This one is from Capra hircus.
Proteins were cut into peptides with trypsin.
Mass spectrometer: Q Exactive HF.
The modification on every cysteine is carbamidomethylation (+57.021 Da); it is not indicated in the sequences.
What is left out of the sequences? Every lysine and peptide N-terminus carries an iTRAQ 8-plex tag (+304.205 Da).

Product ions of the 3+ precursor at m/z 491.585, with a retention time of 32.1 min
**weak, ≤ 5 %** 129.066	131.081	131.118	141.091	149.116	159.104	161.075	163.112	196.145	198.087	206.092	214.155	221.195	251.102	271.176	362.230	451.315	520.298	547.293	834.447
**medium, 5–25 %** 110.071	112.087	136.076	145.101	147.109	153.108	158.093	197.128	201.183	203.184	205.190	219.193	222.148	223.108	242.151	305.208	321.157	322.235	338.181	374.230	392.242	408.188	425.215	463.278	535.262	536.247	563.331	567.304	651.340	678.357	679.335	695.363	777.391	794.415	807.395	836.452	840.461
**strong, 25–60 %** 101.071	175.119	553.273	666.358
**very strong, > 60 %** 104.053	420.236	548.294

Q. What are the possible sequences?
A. DAGMQLQSYR 99%

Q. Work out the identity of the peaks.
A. imm Q at 101.071, imm M at 104.053, imm R-NH3 at 112.087, int AG at 129.066, imm Y at 136.076, y1-NH3+ at 158.093, y1+ at 175.119, int QL-CO at 214.155, int SY-CO at 223.108, int QL at 242.151, int SY at 251.102, y2-NH3+ at 321.157, y2+ at 338.181, a1+ at 392.242, y3-NH3+ at 408.188, b1+ at 420.236, y3+ at 425.215, a2+ at 463.278, a3+ at 520.298, y4-H2O+ at 535.262, y4-NH3+ at 536.247, b3+ at 548.294, y4+ at 553.273, a4+ at 651.340, y5+ at 666.358, b4+ at 679.335, y6-NH3+ at 777.391, y6+ at 794.415, b5+ at 807.395

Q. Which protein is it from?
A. Aspartate aminotransferase (A0A8C2SH06), residues 171 to 180; number of other genes with the same peptide: 3.

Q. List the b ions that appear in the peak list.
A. b1, b3, b4 and b5.

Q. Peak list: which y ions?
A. y1, y2, y3, y4, y5 and y6.